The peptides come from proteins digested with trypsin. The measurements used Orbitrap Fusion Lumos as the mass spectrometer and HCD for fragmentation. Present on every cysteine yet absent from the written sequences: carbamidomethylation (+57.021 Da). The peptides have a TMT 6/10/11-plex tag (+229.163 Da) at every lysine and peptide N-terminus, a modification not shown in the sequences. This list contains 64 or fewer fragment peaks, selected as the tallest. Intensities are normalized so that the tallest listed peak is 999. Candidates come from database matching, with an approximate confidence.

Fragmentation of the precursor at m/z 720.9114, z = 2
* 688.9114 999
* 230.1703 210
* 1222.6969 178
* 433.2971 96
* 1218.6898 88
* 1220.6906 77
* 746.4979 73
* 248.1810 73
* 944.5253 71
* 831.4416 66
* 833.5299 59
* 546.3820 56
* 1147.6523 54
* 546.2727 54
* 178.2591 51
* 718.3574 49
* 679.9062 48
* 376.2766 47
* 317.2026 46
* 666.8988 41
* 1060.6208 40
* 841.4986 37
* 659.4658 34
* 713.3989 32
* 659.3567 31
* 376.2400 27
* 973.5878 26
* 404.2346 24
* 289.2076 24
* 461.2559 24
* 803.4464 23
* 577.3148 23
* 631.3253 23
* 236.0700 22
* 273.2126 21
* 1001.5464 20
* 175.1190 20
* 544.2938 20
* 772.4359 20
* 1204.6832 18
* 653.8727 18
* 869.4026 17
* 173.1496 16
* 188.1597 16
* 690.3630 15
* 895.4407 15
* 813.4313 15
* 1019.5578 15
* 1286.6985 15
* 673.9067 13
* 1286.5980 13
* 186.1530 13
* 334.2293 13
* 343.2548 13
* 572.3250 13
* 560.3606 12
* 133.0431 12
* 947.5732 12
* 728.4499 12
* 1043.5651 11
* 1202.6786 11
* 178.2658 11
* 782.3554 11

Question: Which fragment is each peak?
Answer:
y1+	376.2766
y2+	433.2971
y3+	546.3820
y4+	659.4658
y5+	746.4979
y6+	833.5299
b1+	317.2026
b2+	404.2346
b3+	461.2559
b6+	782.3554
b7+	895.4407
y8-CH4SO+	973.5878
y9-CH4SO+	1060.6208
b4-CH4SO+	544.2938
b5-CH4SO+	631.3253
b6-CH4SO+	718.3574
b7-CH4SO+	831.4416
b8-CH4SO+	944.5253
b9-CH4SO+	1001.5464
a1+	289.2076
a2+	376.2400
parent-CH4SO++	688.9114
cleaved tag	230.1703

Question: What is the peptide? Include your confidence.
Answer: SSGM[Oxidation]SSLLGK
Posterior probability: 99%

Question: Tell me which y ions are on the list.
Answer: y1, y2, y3, y4, y5 and y6.